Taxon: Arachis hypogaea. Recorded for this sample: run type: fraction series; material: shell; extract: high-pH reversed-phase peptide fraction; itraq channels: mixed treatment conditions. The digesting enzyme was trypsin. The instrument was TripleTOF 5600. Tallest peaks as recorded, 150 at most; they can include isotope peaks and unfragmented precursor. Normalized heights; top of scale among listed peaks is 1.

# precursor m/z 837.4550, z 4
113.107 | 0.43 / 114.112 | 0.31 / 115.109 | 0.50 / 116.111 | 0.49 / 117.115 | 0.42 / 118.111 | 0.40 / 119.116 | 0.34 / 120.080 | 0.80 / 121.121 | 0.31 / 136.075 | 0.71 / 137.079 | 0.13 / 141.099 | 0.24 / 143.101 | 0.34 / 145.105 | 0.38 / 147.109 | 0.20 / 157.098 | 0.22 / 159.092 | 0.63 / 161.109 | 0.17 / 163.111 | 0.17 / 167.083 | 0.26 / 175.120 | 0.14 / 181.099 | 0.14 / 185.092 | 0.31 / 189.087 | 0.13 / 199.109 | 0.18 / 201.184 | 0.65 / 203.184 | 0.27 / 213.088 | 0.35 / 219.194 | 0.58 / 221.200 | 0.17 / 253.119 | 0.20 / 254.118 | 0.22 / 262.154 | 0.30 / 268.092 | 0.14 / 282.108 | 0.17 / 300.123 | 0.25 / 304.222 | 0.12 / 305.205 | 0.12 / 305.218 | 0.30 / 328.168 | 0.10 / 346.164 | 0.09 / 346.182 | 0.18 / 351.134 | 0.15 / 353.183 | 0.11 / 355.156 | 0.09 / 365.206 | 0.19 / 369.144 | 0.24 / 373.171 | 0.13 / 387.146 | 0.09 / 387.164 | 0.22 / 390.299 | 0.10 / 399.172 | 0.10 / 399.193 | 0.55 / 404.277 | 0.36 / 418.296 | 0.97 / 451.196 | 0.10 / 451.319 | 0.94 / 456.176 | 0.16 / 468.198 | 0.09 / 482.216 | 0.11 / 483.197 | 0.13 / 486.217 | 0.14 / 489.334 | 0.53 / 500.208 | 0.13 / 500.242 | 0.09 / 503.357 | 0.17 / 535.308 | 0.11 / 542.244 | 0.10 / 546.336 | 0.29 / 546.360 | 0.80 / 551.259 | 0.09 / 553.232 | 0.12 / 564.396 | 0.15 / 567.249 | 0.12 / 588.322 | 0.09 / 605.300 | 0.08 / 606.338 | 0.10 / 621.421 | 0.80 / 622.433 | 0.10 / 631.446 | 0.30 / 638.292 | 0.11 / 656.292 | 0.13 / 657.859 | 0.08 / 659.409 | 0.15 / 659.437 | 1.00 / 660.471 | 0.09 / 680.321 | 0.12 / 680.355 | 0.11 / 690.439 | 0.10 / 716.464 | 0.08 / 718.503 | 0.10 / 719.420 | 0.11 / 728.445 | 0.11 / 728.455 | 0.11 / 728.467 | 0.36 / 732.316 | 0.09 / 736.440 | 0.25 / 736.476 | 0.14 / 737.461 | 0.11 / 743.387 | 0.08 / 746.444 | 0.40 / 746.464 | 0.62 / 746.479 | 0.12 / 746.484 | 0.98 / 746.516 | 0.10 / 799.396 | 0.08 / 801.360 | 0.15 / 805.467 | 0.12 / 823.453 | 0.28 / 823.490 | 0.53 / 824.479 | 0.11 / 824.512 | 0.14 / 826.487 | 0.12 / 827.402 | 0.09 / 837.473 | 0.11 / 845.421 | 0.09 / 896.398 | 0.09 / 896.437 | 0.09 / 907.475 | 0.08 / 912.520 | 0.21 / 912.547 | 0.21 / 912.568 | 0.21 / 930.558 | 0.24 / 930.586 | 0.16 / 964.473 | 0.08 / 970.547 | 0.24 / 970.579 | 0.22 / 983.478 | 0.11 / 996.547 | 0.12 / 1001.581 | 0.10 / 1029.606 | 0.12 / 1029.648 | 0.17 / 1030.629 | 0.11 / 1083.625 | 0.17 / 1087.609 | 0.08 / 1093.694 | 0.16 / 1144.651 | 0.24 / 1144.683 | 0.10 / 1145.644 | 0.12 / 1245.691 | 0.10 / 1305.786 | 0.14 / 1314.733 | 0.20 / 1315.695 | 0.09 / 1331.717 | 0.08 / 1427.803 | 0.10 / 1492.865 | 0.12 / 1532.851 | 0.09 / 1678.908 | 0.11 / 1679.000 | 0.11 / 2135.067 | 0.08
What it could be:
1. [+304.2054]-LAGISPSVDTSLSPDSSPTFLFSN[+0.9840]GLK[+304.2054] (99%)
PTMs: an iTRAQ 8-plex tag on the N-terminus, deamidation on N24 and an iTRAQ 8-plex tag on K27; Theoretical neutral mass: 3345.7805 Da; Share of listed intensity explained: 37%; Bonds covered: 17 of 26; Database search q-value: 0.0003; Organism: Arachis hypogaea; Neutral mass: 3345.791 Da; Order not fixed by the main ion series: P6-S7, S11-S13, P14-F20
Explained peaks: 451.319 = y1, 564.396 = y2, 621.421 = y3, 736.440 = y4, 823.490 = y5, 970.547 = y6, 1083.625 = y7, 418.296 = b1, 489.334 = b2, 546.360 = b3, 659.437 = b4, 746.464 = b5, 930.558 = b7, 1029.606 = b8, 1144.651 = b9, 1245.691 = b10, 1532.851 = b13, 719.420 = y4-NH3, 805.467 = y5-H2O, 657.859 = y9-NH3²⁺, 728.455 = b5-H2O, 912.547 = b7-H2O, 1314.733 = b11-H2O, 1427.803 = b12-H2O, 390.299 = a1, 631.446 = a4, 373.171 = internal-SSPT, 113.107 = reporter ion, 114.112 = reporter ion, 115.109 = reporter ion, 116.111 = reporter ion, 117.115 = reporter ion, 118.111 = reporter ion, 119.116 = reporter ion, 121.121 = reporter ion